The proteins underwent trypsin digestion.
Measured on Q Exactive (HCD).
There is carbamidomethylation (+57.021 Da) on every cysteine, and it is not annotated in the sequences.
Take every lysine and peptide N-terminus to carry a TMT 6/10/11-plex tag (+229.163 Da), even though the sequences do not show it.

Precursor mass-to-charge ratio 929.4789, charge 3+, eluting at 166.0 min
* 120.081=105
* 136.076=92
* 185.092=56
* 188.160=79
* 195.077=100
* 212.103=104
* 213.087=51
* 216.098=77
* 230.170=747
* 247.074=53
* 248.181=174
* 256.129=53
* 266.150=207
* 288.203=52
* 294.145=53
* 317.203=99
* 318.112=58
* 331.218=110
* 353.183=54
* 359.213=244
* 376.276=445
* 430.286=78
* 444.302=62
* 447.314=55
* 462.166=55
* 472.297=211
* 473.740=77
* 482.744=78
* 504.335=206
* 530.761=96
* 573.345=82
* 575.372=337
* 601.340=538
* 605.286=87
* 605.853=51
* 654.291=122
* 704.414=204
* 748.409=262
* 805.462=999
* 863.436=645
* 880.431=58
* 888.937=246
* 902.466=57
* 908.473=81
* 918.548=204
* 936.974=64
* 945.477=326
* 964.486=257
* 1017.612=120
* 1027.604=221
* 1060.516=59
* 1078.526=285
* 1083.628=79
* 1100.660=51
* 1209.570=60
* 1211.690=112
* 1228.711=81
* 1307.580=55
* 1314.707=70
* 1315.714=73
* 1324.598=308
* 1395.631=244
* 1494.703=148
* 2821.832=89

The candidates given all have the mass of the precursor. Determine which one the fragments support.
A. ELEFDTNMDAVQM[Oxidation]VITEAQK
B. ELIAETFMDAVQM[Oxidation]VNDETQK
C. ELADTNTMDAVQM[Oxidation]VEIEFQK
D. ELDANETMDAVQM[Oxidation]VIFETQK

ELEFDTNMDAVQM[Oxidation]VITEAQK (A). The number of matched b and y ions is 18 for A, 4 for B, 5 for C and 4 for D.

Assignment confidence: fairly confident
Annotation:
mz,ion
376.276,y1
504.335,y2
575.372,y3
704.414,y4
805.462,y5
918.548,y6
1017.612,y7
359.213,b1
472.297,b2
601.340,b3
748.409,b4
863.436,b5
964.486,b6
1078.526,b7
1209.570,b8
1324.598,b9
1395.631,b10
1494.703,b11
1100.660,y8-CH4SO
1228.711,y9-CH4SO
1060.516,b7-H2O
331.218,a1
444.302,a2
573.345,a3
216.098,int TN
247.074,int MD
318.112,int MDA
462.166,int DTNM
120.081,imm F
230.170,tag ion